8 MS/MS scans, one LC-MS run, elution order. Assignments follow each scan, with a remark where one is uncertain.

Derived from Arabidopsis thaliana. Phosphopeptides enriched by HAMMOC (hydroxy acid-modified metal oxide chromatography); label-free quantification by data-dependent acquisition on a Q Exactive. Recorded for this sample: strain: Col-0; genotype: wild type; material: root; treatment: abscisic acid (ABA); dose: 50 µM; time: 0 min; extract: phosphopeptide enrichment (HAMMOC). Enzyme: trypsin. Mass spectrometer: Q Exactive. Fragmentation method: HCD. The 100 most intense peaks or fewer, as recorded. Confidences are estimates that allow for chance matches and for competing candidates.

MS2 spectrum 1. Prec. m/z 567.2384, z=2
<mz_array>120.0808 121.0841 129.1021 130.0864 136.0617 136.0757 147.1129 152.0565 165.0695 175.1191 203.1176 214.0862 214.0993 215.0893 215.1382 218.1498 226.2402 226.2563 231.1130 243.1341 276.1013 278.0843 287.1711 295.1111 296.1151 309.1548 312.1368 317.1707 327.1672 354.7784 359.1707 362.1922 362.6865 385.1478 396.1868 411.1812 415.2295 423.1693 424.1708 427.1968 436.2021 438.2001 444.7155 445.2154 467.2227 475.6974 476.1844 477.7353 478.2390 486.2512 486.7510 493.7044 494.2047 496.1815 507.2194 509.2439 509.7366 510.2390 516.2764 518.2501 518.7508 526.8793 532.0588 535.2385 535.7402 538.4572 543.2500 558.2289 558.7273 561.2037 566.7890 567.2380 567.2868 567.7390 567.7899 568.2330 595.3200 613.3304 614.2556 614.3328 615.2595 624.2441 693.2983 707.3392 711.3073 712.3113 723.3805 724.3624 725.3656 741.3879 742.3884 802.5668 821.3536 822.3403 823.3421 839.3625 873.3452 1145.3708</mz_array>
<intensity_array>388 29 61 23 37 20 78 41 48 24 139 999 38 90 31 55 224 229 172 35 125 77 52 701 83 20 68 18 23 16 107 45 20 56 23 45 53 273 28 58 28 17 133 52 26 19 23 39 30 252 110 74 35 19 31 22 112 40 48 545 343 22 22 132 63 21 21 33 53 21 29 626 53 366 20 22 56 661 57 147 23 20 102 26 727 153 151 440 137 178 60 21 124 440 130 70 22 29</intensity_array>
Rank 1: FM(ox)QPTQS(ph)AK
Est. probability: 0.99
Also possible: n/a
Fragment assignments: 120.0808 (immonium F), 121.0841 (immonium F isotope), 129.1021 (y(1)-H2O), 130.0864 (y(1)-NH3), 147.1129 (y(1)), 218.1498 (y(2)), 231.1130 (b(2)-CH4SO), 276.1013 (internal M(ox)Q), 287.1711 (y(3)-H3PO4), 295.1111 (b(2)), 296.1151 (b(2) isotope), 309.1548 (internal QPT-H2O), 327.1672 (internal QPT), 359.1707 (b(3)-CH4SO), 385.1478 (y(3)), 411.1812 (y(7)-H2O 2+), 415.2295 (y(4)-H3PO4), 423.1693 (b(3)), 424.1708 (b(3) isotope), 444.7155 (y(8)-H3PO4 2+), 445.2154 (y(8)-H3PO4 2+ isotope), 493.7044 (y(8) 2+), 494.2047 (y(8) 2+ isotope), 496.1815 (y(4)-NH3), 516.2764 (y(5)-H3PO4), 518.2501 (precursor-H3PO4 2+), 518.7508 (precursor-H3PO4 2+ isotope), 535.2385 (precursor-CH4SO 2+), 535.7402 (precursor-CH4SO 2+ isotope), 558.2289 (precursor-H2O 2+), 558.7273 (precursor-NH3 2+), 567.2380 (precursor 2+), 567.7390 (precursor 2+ isotope), 613.3304 (y(6)-H3PO4), 614.2556 (y(5)), 614.3328 (y(6)-H3PO4 isotope), 615.2595 (y(5) isotope), 693.2983 (y(6)-H2O), 711.3073 (y(6)), 712.3113 (y(6) isotope), 741.3879 (y(7)-H3PO4), 742.3884 (y(7)-H3PO4 isotope), 821.3536 (y(7)-H2O), 822.3403 (y(7)-NH3), 823.3421 (y(7)-NH3 isotope), 839.3625 (y(7))

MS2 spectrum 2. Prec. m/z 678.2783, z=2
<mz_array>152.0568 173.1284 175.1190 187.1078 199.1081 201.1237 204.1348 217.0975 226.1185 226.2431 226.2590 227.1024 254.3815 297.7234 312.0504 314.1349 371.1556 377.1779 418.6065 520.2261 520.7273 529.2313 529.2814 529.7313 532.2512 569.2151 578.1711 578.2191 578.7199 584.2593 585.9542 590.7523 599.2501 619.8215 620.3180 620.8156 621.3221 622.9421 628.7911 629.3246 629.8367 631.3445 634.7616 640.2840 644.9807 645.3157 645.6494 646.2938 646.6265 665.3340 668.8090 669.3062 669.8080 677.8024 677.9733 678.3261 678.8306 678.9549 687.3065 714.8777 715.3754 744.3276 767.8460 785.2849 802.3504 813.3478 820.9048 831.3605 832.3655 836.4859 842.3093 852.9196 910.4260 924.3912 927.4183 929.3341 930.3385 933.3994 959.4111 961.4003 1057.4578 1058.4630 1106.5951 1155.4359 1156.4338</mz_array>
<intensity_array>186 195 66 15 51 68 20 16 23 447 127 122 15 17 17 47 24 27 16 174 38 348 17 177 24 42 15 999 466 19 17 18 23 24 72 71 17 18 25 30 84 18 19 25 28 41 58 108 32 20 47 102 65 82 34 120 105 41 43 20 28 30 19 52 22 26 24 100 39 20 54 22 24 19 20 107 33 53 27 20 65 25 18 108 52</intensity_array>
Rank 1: SLPESGPGSS(ph)SDR
Est. probability: 0.50
Also possible: SLPESGPGS(ph)SSDR, 0.40
The doubt is over which residue is modified.
Fragment assignments (top candidate): 173.1284 (a(2)), 175.1190 (y(1)), 199.1081 (internal PE-CO), 201.1237 (b(2)), 227.1024 (internal PE), 314.1349 (internal PES), 371.1556 (internal PESG), 377.1779 (y(3)), 529.2313 (y(11)-H3PO4 2+), 529.7313 (y(11)-H3PO4 2+ isotope), 569.2151 (y(11)-H2O 2+), 578.2191 (y(11) 2+), 578.7199 (y(11) 2+ isotope), 634.7616 (y(12) 2+), 687.3065 (y(7)-H3PO4), 744.3276 (y(8)-H3PO4), 785.2849 (y(7)), 831.3605 (y(9)-H3PO4), 832.3655 (y(9)-H3PO4 isotope), 842.3093 (y(8)), 929.3341 (y(9)), 930.3385 (y(9) isotope), 1057.4578 (y(11)-H3PO4), 1058.4630 (y(11)-H3PO4 isotope), 1155.4359 (y(11)), 1156.4338 (y(11) isotope)

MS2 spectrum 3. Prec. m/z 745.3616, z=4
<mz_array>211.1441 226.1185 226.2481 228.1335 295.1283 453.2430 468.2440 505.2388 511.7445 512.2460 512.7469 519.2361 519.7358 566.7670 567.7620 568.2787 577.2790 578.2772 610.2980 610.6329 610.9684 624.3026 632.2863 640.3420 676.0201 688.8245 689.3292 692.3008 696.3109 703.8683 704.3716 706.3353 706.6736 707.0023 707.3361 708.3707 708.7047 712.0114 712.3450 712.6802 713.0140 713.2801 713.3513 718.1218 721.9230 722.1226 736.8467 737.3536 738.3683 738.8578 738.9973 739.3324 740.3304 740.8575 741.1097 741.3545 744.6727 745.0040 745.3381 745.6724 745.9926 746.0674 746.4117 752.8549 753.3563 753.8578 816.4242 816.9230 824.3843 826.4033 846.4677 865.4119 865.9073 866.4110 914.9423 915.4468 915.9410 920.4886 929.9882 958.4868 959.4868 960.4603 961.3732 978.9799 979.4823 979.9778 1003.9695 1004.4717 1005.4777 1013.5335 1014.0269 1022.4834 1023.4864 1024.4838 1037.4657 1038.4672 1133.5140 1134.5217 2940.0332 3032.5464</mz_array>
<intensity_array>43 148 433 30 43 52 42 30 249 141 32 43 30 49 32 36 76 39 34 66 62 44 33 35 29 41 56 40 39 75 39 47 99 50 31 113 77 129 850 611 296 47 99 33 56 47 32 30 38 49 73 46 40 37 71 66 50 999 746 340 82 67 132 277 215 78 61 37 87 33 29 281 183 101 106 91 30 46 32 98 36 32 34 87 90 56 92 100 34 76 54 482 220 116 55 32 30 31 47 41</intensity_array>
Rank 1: RIS(ph)EDKDIPLEQPQVQPTSM(ox)SDLQK
Est. probability: 0.99
Also possible: n/a
Fragment assignments: 453.2430 (internal QPQV), 468.2440 (internal PLEQ), 511.7445 (y(9) 2+), 512.2460 (y(9) 2+ isotope), 512.7469 (y(9) 2+ 2nd isotope), 519.2361 (b(8) 2+), 519.7358 (b(8) 2+ isotope), 566.7670 (y(10)-H2O 2+), 567.7620 (b(9) 2+), 577.2790 (b(14) 3+), 610.2980 (b(15) 3+), 610.6329 (b(15) 3+ isotope), 610.9684 (b(15) 3+ 2nd isotope), 624.3026 (b(10) 2+), 688.8245 (b(11) 2+), 689.3292 (y(12) 2+), 703.8683 (b(12)-H3PO4 2+), 704.3716 (b(12)-H3PO4 2+ isotope), 706.3353 (y(24) 4+), 740.8575 (precursor-H2O 4+), 741.1097 (precursor-NH3 4+), 741.3545 (precursor-NH3 4+ isotope), 752.8549 (b(12) 2+), 753.3563 (b(12) 2+ isotope), 753.8578 (b(12) 2+ 2nd isotope), 816.4242 (b(14)-H3PO4 2+), 816.9230 (b(14)-H3PO4 2+ isotope), 824.3843 (y(7)), 826.4033 (b(7)-H3PO4), 865.4119 (b(14) 2+), 865.9073 (b(14) 2+ isotope), 866.4110 (b(14) 2+ 2nd isotope), 914.9423 (b(15) 2+), 915.4468 (b(15) 2+ isotope), 915.9410 (b(15) 2+ 2nd isotope), 929.9882 (b(16)-H3PO4 2+), 958.4868 (y(9)-CH4SO), 959.4868 (y(9)-CH4SO isotope), 978.9799 (b(16) 2+), 979.4823 (b(16) 2+ isotope), 979.9778 (b(16) 2+ 2nd isotope), 1022.4834 (y(9)), 1023.4864 (y(9) isotope), 1024.4838 (y(9) 2nd isotope), 1037.4657 (b(8)), 1038.4672 (b(8) isotope), 1133.5140 (y(10)-NH3), 1134.5217 (b(9))

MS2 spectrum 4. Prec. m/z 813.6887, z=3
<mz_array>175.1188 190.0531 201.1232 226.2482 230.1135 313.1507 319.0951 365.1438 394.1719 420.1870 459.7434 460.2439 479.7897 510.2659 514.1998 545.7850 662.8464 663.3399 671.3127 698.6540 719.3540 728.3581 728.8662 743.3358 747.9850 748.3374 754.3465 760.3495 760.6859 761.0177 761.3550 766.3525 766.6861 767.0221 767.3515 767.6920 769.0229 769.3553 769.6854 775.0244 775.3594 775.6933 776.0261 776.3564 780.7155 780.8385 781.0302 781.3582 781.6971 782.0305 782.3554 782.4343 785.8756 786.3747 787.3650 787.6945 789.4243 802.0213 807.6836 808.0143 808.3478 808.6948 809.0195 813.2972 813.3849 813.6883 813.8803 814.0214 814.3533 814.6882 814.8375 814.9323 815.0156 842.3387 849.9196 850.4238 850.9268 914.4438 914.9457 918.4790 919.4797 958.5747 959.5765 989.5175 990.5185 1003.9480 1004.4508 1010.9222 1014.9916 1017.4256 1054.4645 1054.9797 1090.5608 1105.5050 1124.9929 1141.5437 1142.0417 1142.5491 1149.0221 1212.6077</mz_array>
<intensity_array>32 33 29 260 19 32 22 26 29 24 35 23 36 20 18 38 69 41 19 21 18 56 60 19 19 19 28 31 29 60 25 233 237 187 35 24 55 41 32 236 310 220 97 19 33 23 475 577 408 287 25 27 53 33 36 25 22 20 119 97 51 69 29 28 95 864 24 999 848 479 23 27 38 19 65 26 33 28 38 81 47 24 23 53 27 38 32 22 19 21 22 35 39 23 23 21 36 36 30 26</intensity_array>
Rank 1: (pyro)-QTTS(ph)MEKDMPHTAHGTLSTFR
Est. probability: 0.50
Also possible: (pyro)-QT(ph)TSMEKDMPHTAHGTLSTFR, 0.25; (pyro)-QTT(ph)SMEKDMPHTAHGTLSTFR, 0.20
The doubt is over which residue is modified.
Fragment assignments (top candidate): 175.1188 (y(1)), 459.7434 (y(8) 2+), 460.2439 (y(8) 2+ isotope), 510.2659 (y(4)), 514.1998 (b(5)-H3PO4), 545.7850 (y(10) 2+), 662.8464 (y(12) 2+), 719.3540 (y(13)-H2O 2+), 728.3581 (y(13) 2+), 728.8662 (y(13) 2+ isotope), 780.8385 (b(14)-H3PO4 2+), 781.0302 (precursor-H3PO4 3+), 781.3582 (precursor-H3PO4 3+ isotope), 781.6971 (precursor-H3PO4 3+ 2nd isotope), 782.0305 (precursor-H3PO4 3+ 3rd isotope), 785.8756 (y(14) 2+), 786.3747 (y(14) 2+ isotope), 807.6836 (precursor-H2O 3+), 808.0143 (precursor-H2O 3+ isotope), 808.3478 (precursor-H2O 3+ 2nd isotope), 813.6883 (precursor 3+), 814.0214 (precursor 3+ isotope), 814.3533 (precursor 3+ 2nd isotope), 814.6882 (precursor 3+ 3rd isotope), 849.9196 (y(15) 2+), 850.4238 (y(15) 2+ isotope), 850.9268 (y(15) 2+ 2nd isotope), 914.4438 (y(16) 2+), 914.9457 (y(16) 2+ isotope), 918.4790 (y(8)), 919.4797 (y(8) isotope), 989.5175 (y(9)), 990.5185 (y(9) isotope), 1054.4645 (y(18)-H2O 2+), 1090.5608 (y(10))

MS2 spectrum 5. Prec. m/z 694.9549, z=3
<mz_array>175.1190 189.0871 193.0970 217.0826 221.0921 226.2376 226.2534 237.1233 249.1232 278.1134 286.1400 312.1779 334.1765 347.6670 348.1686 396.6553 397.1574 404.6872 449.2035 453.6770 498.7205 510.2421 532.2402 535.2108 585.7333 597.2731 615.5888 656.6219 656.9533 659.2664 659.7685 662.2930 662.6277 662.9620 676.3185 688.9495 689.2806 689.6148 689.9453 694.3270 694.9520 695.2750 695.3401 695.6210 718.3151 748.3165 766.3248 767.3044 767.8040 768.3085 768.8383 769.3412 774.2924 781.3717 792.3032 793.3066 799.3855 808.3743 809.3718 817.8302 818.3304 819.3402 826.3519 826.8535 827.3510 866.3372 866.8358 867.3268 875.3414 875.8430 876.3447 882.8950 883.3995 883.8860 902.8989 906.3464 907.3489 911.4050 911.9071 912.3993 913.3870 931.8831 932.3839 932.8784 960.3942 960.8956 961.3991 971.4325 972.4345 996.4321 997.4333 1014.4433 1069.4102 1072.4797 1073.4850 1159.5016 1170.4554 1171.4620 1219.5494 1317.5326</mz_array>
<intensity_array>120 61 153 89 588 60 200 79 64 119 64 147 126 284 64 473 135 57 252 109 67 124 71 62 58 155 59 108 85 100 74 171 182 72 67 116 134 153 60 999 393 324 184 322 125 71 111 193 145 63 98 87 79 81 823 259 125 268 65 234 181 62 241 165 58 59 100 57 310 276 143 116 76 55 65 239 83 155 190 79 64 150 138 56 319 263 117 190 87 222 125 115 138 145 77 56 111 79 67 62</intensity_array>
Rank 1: YGLDTSEFTYNPSES(ph)HR
Est. probability: 0.99
Also possible: n/a
Fragment assignments: 175.1190 (y(1)), 189.0871 (internal TS), 193.0970 (a(2)), 217.0826 (internal DT), 221.0921 (b(2)), 249.1232 (internal FT), 278.1134 (internal YN), 286.1400 (internal GLD), 312.1779 (y(2)), 334.1765 (b(3)), 347.6670 (y(6)-H3PO4 2+), 348.1686 (y(6)-H3PO4 2+ isotope), 396.6553 (y(6) 2+), 397.1574 (y(6) 2+ isotope), 404.6872 (y(7)-H3PO4 2+), 449.2035 (b(4)), 453.6770 (y(7) 2+), 510.2421 (y(4)-H3PO4), 532.2402 (b(5)-H2O), 535.2108 (y(8) 2+), 585.7333 (y(9) 2+), 597.2731 (y(5)-H3PO4), 659.2664 (y(10) 2+), 659.7685 (y(10) 2+ isotope), 662.2930 (precursor-H3PO4 3+), 662.6277 (precursor-H3PO4 3+ isotope), 662.9620 (precursor-H3PO4 3+ 2nd isotope), 688.9495 (precursor-H2O 3+), 689.2806 (precursor-H2O 3+ isotope), 689.6148 (precursor-H2O 3+ 2nd isotope), 689.9453 (precursor-H2O 3+ 3rd isotope), 694.9520 (precursor 3+), 718.3151 (y(12)-H3PO4 2+), 748.3165 (b(7)-H2O), 766.3248 (b(7)), 767.3044 (y(12) 2+), 767.8040 (y(12) 2+ isotope), 768.3085 (y(12) 2+ 2nd isotope), 768.8383 (y(13)-H3PO4 2+), 769.3412 (y(13)-H3PO4 2+ isotope), 774.2924 (y(6)-H2O), 792.3032 (y(6)), 793.3066 (y(6) isotope), 808.3743 (y(7)-H3PO4), 809.3718 (y(7)-H3PO4 isotope), 817.8302 (y(13) 2+), 818.3304 (y(13) 2+ isotope), 826.3519 (y(14)-H3PO4 2+), 826.8535 (y(14)-H3PO4 2+ isotope), 827.3510 (y(14)-H3PO4 2+ 2nd isotope), 866.3372 (y(14)-H2O 2+), 866.8358 (y(14)-NH3 2+), 875.3414 (y(14) 2+), 875.8430 (y(14) 2+ isotope), 876.3447 (y(14) 2+ 2nd isotope), 882.8950 (y(15)-H3PO4 2+), 883.3995 (y(15)-H3PO4 2+ isotope), 906.3464 (y(7)), 907.3489 (y(7) isotope), 911.4050 (y(16)-H3PO4 2+), 911.9071 (y(16)-H3PO4 2+ isotope), 913.3870 (b(8)), 931.8831 (y(15) 2+), 932.3839 (y(15) 2+ isotope), 932.8784 (y(15) 2+ 2nd isotope), 960.3942 (y(16) 2+), 960.8956 (y(16) 2+ isotope), 961.3991 (y(16) 2+ 2nd isotope), 971.4325 (y(8)-H3PO4), 972.4345 (y(8)-H3PO4 isotope), 996.4321 (b(9)-H2O), 997.4333 (b(9)-H2O isotope), 1014.4433 (b(9)), 1069.4102 (y(8)), 1072.4797 (y(9)-H3PO4), 1073.4850 (y(9)-H3PO4 isotope), 1159.5016 (b(10)-H2O), 1170.4554 (y(9)), 1171.4620 (y(9) isotope), 1219.5494 (y(10)-H3PO4), 1317.5326 (y(10))

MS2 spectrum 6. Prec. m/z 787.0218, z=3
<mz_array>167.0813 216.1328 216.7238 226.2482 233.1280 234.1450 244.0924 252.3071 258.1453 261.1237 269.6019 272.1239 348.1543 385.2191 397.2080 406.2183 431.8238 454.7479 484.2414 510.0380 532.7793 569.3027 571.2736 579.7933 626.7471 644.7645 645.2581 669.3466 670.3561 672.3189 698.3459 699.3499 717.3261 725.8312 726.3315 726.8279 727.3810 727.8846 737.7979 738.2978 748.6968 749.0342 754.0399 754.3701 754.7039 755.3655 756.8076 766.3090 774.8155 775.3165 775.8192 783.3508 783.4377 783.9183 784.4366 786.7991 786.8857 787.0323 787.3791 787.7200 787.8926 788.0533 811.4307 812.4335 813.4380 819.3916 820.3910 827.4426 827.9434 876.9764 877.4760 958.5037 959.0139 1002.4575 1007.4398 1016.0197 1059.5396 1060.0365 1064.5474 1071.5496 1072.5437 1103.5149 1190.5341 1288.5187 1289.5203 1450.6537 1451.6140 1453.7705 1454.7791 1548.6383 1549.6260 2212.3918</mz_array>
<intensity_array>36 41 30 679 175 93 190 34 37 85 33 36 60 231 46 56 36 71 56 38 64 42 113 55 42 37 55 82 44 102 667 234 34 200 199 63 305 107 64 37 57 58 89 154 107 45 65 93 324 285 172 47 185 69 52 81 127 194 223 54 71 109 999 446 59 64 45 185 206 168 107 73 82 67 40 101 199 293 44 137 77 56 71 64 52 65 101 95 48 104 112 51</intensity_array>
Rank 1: RLDPSEIPYSTNS(ph)FTSSYSK
Est. probability: 0.90
Also possible: RLDPSEIPYST(ph)NSFTSSYSK, 0.10
The doubt is over which residue is modified.
Fragment assignments (top candidate): 216.1328 (y(2)-H2O), 233.1280 (b(4)-NH3 2+), 234.1450 (y(2)), 261.1237 (internal PY), 348.1543 (internal PYS), 385.2191 (b(3)), 397.2080 (y(3)), 406.2183 (b(7) 2+), 454.7479 (b(8) 2+), 484.2414 (y(4)), 569.3027 (b(5)), 571.2736 (y(5)), 579.7933 (b(10) 2+), 644.7645 (y(11) 2+), 670.3561 (a(6)), 672.3189 (y(6)), 698.3459 (b(6)), 699.3499 (b(6) isotope), 725.8312 (y(13)-H3PO4 2+), 726.3315 (y(13)-H3PO4 2+ isotope), 726.8279 (y(13)-H3PO4 2+ 2nd isotope), 754.3701 (precursor-H3PO4 3+), 754.7039 (precursor-H3PO4 3+ isotope), 766.3090 (y(13)-NH3 2+), 774.8155 (y(13) 2+), 775.3165 (y(13) 2+ isotope), 775.8192 (y(13) 2+ 2nd isotope), 783.4377 (a(7)), 784.4366 (a(7) isotope), 811.4307 (b(7)), 812.4335 (b(7) isotope), 813.4380 (b(7) 2nd isotope), 819.3916 (y(7)), 820.3910 (y(7) isotope), 1002.4575 (y(9)-H3PO4), 1071.5496 (b(9)), 1072.5437 (b(9) isotope), 1103.5149 (y(10)-H3PO4), 1190.5341 (y(11)-H3PO4), 1288.5187 (y(11)), 1289.5203 (y(11) isotope), 1450.6537 (y(13)-H3PO4), 1548.6383 (y(13))

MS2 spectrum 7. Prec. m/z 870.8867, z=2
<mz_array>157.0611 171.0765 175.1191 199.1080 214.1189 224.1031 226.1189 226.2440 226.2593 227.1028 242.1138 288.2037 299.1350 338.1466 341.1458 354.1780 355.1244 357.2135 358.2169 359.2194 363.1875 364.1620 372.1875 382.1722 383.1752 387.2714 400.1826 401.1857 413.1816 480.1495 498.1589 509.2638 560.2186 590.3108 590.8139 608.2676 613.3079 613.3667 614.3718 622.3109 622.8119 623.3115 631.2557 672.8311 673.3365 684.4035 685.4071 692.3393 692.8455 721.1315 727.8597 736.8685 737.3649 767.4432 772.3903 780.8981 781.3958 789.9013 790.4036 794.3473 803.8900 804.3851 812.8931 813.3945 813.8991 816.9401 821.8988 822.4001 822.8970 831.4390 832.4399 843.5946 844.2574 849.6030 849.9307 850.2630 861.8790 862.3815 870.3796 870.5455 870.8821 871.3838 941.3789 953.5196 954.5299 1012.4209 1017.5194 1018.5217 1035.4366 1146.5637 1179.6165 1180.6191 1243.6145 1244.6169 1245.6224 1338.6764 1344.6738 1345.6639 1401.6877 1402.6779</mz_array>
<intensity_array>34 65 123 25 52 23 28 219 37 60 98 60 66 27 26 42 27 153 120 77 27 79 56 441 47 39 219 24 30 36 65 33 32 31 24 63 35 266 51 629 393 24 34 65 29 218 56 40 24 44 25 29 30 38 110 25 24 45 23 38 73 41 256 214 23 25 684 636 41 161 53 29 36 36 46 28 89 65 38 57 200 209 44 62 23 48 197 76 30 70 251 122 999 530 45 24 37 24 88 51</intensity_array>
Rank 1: ST(ph)AGTPEWM(ox)APEVLR
Est. probability: 0.65
Also possible: S(ph)TAGTPEWM(ox)APEVLR, 0.35
The doubt is over which residue is modified.
Fragment assignments (top candidate): 171.0765 (b(2)-H3PO4), 175.1191 (y(1)), 199.1080 (internal TP), 227.1028 (internal PE), 242.1138 (b(3)-H3PO4), 288.2037 (y(2)), 299.1350 (b(4)-H3PO4), 387.2714 (y(3)), 400.1826 (b(5)-H3PO4), 401.1857 (b(5)-H3PO4 isotope), 413.1816 (internal PEW), 480.1495 (b(5)-H2O), 498.1589 (b(5)), 509.2638 (y(8) 2+), 560.2186 (internal PEWM(ox)), 590.3108 (y(10)-CH4SO 2+), 590.8139 (y(10)-CH4SO 2+ isotope), 613.3079 (y(10)-H2O 2+), 613.3667 (y(5)), 614.3718 (y(5) isotope), 622.3109 (y(10) 2+), 622.8119 (y(10) 2+ isotope), 623.3115 (y(10) 2+ 2nd isotope), 631.2557 (internal PEWM(ox)A), 672.8311 (y(11) 2+), 673.3365 (y(11) 2+ isotope), 684.4035 (y(6)), 685.4071 (y(6) isotope), 692.3393 (y(12)-H2O 2+), 692.8455 (y(12)-H2O 2+ isotope), 727.8597 (y(13)-H2O 2+), 736.8685 (y(13) 2+), 737.3649 (y(13) 2+ isotope), 767.4432 (y(7)-CH4SO), 821.8988 (precursor-H3PO4 2+), 822.4001 (precursor-H3PO4 2+ isotope), 822.8970 (precursor-H3PO4 2+ 2nd isotope), 831.4390 (y(7)), 832.4399 (y(7) isotope), 861.8790 (precursor-H2O 2+), 862.3815 (precursor-H2O 2+ isotope), 870.8821 (precursor 2+), 871.3838 (precursor 2+ isotope), 953.5196 (y(8)-CH4SO), 954.5299 (y(8)-CH4SO isotope), 1017.5194 (y(8)), 1018.5217 (y(8) isotope), 1146.5637 (y(9)), 1179.6165 (y(10)-CH4SO), 1180.6191 (y(10)-CH4SO isotope), 1243.6145 (y(10)), 1244.6169 (y(10) isotope), 1245.6224 (y(10) 2nd isotope), 1344.6738 (y(11)), 1401.6877 (y(12))

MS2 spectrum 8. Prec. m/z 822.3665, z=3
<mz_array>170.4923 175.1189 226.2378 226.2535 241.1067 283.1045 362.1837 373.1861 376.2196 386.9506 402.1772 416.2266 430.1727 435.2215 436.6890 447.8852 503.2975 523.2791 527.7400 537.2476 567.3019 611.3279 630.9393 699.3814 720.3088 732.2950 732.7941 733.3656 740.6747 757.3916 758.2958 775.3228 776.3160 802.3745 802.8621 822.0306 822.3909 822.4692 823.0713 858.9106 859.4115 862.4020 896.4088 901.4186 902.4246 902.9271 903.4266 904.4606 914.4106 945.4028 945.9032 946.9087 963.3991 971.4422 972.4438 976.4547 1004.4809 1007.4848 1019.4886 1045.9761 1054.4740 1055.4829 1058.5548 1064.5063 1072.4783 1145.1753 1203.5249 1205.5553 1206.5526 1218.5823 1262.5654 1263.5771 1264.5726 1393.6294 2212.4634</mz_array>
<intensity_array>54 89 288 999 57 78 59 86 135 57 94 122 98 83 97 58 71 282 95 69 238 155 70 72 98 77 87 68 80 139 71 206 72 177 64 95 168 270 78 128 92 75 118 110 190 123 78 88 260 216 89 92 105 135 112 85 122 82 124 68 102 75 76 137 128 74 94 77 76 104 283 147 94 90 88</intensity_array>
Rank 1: NNFHDFPVTMGGEDFSFFTQK
Est. probability: 0.99
Also possible: n/a
Fragment assignments: 376.2196 (y(3)), 436.6890 (b(7) 2+), 523.2791 (y(4)), 527.7400 (b(9)-H2O 2+), 757.3916 (y(6)), 758.2958 (b(6)-NH3), 775.3228 (b(6)), 904.4606 (y(7)), 963.3991 (b(17)-NH3 2+), 971.4422 (b(8)), 972.4438 (b(8) isotope), 1019.4886 (y(8)), 1054.4740 (b(9)-H2O), 1055.4829 (b(9)-H2O isotope), 1072.4783 (b(9)), 1203.5249 (b(10)), 1205.5553 (y(10)), 1206.5526 (y(10) isotope), 1262.5654 (y(11)), 1263.5771 (y(11) isotope), 1264.5726 (y(11) 2nd isotope), 1393.6294 (y(12))